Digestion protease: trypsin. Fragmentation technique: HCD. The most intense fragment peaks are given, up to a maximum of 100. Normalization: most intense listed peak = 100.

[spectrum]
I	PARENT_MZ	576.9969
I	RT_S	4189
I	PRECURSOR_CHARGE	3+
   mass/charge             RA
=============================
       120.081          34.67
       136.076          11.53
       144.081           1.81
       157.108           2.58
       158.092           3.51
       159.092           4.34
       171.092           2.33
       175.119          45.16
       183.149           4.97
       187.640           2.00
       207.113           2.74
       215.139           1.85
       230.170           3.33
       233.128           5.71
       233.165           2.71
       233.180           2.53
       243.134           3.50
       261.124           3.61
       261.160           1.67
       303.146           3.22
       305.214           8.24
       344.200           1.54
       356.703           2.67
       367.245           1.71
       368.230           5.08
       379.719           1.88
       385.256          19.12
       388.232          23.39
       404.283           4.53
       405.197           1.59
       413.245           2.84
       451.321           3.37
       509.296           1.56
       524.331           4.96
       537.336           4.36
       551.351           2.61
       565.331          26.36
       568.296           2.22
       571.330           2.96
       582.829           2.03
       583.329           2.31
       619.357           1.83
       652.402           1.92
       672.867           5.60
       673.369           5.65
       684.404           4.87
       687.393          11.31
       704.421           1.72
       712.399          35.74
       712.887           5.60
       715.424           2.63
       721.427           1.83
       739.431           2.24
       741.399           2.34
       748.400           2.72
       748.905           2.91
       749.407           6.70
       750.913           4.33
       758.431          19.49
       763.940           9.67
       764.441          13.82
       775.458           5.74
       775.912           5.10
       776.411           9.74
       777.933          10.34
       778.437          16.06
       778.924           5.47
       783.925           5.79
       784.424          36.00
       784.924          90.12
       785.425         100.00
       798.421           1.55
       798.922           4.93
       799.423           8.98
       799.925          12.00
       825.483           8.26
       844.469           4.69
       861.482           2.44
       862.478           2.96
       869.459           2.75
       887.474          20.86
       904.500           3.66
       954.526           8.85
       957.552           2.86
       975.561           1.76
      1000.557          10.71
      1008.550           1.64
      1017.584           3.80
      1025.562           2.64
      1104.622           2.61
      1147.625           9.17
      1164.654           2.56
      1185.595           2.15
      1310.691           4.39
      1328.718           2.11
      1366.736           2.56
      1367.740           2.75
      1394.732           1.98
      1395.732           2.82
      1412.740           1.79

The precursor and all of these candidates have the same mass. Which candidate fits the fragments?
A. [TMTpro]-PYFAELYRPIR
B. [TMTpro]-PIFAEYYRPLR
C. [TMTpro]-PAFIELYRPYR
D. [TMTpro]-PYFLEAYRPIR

Candidate D.

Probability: 0.99
Fragment matches:
- F immonium, 120.081
- Y immonium, 136.076
- y1-18, 157.108
- y1-17, 158.092
- y1, 175.119
- int. LE-28, 215.139
- int. FL-28, 233.165
- int. LE, 243.134
- int. FL, 261.160
- intact tag, 305.214
- y5-17^2, 344.200
- y3-18, 367.245
- y3-17, 368.230
- y6-17^2, 379.719
- y3, 385.256
- y6^2, 388.232
- y8^2, 509.296
- y4-17, 524.331
- a2, 537.336
- b2, 565.331
- y9^2, 582.829
- y9^2 13C, 583.329
- b8^2, 672.867
- b8^2 13C, 673.369
- a3, 684.404
- y5-17, 687.393
- y5, 704.421
- b3, 712.399
- b9-17^2, 712.887
- y6-17, 758.431
- y6, 775.458
- b10^2, 777.933
- b10^2 13C, 778.437
- b4, 825.483
- y7-17, 887.474
- y7, 904.500
- b5, 954.526
- y8-17, 1000.557
- y8, 1017.584
- b6, 1025.562
- y9-17, 1147.625
- y9, 1164.654
- y10-17, 1310.691